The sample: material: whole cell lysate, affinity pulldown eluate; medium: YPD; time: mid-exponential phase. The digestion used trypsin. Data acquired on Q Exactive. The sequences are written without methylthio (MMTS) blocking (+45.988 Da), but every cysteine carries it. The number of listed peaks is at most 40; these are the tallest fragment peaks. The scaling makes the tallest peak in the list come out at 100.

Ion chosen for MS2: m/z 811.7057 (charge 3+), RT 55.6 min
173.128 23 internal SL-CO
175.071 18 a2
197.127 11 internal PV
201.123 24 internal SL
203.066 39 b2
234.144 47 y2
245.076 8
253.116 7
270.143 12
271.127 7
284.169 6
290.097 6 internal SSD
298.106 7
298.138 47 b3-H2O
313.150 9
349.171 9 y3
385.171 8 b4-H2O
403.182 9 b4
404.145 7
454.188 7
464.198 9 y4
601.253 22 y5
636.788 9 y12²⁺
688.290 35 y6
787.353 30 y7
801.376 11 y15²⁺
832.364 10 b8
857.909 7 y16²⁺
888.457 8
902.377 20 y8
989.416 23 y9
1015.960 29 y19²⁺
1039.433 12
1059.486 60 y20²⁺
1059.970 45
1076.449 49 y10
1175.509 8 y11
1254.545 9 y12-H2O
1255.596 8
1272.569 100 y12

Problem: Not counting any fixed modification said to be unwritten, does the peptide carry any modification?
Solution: Yes. Present: deamidation on N1.

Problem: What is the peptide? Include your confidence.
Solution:
#1 N(+0.98)SLSSDNLSNKPVSSDVSHDDSK: confident, 98%